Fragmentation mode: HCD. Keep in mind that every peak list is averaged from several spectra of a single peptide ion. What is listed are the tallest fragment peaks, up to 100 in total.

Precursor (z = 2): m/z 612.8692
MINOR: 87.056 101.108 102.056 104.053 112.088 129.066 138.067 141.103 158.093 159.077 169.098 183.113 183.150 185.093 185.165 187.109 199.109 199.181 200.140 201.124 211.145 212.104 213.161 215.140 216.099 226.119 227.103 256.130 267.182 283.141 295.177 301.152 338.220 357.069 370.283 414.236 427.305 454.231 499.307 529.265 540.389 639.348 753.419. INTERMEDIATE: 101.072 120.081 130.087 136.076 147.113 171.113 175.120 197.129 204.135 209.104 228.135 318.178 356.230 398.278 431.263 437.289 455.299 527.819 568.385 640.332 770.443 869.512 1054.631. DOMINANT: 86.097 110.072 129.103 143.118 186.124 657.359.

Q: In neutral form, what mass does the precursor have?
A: 1223.724 Da, from (m/z − 1.00728) × 2.

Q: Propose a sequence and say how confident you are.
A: AVGKVLPELNGK, 0.99

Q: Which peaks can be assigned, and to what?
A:
  129.103 y1-18
  186.124 y2-18
  657.359 y6
  86.097 immonium L/I
  143.118 a2
  770.443 y7
  204.135 y2
  869.512 y8
  455.299 b5
  171.113 b2
  147.113 y1
  318.178 y3
  568.385 b6
  130.087 y1-17
  431.263 y4
  1054.631 y10
  527.819 y10^2
  228.135 b3
  640.332 y6-17
  398.278 int(GKVL)
  356.230 b4
  437.289 b5-18
  200.140 a3
  102.056 immonium E
  301.152 y3-17
  227.103 int(PE)
  639.348 y6-18
  454.231 int(PELN)
  183.150 int(LP-28)
  87.056 immonium N
  499.307 y9^2
  427.305 a5
  753.419 y7-17
  185.165 int(VL-28)
  414.236 y4-17
  213.161 int(VL)
  540.389 a6
  338.220 b4-18
  211.145 int(LP)
  199.109 int(PE-28)
  187.109 y2-17
  101.108 immonium K

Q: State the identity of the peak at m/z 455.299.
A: mz=455.299; ion=b5; description=the first 5 residues (AVGKV), charge 1+